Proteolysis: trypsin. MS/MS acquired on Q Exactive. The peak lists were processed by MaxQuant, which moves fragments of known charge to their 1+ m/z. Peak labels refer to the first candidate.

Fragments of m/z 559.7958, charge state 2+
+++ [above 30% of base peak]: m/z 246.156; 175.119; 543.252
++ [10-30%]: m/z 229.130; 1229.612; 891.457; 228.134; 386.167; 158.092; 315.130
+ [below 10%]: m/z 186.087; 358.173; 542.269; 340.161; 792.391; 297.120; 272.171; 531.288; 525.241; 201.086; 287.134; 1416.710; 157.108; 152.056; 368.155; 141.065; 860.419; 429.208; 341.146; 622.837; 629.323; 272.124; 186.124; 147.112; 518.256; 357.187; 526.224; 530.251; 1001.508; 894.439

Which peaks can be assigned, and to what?
ion	m/z
y1-H2O	157.108
y1-NH3	158.092
y1	175.119
b2	228.134
y2	272.171
y4	530.251
y5	629.323
y6	792.391
y7	891.457
y8-H2O	1001.508

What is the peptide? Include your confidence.
  VQVYVEEPR [confident]

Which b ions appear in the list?
b2.

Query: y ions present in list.
y1, y2, y4, y5, y6 and y7.

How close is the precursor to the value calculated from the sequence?
Calc. m/z 559.7957, error +0.2 ppm.

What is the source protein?
Twitchin (unc-22, Q23551), residues 1305 to 1313.